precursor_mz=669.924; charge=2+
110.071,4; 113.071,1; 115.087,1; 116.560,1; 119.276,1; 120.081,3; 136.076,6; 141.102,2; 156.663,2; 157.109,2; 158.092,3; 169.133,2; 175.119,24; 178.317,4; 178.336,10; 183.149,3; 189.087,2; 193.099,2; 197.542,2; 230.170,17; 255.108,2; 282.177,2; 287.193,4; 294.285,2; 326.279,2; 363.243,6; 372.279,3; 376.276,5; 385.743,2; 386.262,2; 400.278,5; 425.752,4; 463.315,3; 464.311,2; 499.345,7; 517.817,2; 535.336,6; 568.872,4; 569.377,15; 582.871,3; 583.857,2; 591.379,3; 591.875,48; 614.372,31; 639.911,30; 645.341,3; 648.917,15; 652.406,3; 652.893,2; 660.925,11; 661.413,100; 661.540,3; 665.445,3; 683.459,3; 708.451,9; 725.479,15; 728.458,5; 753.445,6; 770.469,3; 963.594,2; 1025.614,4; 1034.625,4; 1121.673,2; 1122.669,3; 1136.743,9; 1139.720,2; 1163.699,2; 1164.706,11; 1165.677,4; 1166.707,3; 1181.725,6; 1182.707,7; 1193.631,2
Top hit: [TMT6plex]-GLVDRPLALR (near certain, 99%)
Elemental formula: C57[13C]4H108N17[15N]O15; Intensity explained: 53%; Bonds covered: 6 of 9; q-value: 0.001; From protein: Epiplakin (EPPK1, P58107)
Fragment annotation:
661.413  prec-NH3^2
614.372  b4
175.119  y1
230.170  intact tag
569.377  y5
725.479  y6
660.925  prec-H2O^2
708.451  y6-NH3
499.345  b3
363.243  y6^2
753.445  b5-NH3
400.278  b2
425.752  b6-NH3^2
287.193  b1
1034.625  b8-NH3
158.092  y1-NH3
372.279  a2
582.871  b9^2
770.469  b5
963.594  b7-NH3
385.743  b5^2
517.817  b8-NH3^2
157.109  y1-H2O

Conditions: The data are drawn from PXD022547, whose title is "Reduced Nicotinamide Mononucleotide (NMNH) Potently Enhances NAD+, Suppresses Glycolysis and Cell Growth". organism=Homo sapiens. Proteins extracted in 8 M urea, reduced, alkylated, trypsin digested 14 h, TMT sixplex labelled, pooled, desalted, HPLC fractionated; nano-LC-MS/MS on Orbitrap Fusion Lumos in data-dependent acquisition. Sample details: material: cultured cells. Protein cleavage by trypsin. Instrument = Orbitrap Fusion Lumos; fragmentation = HCD.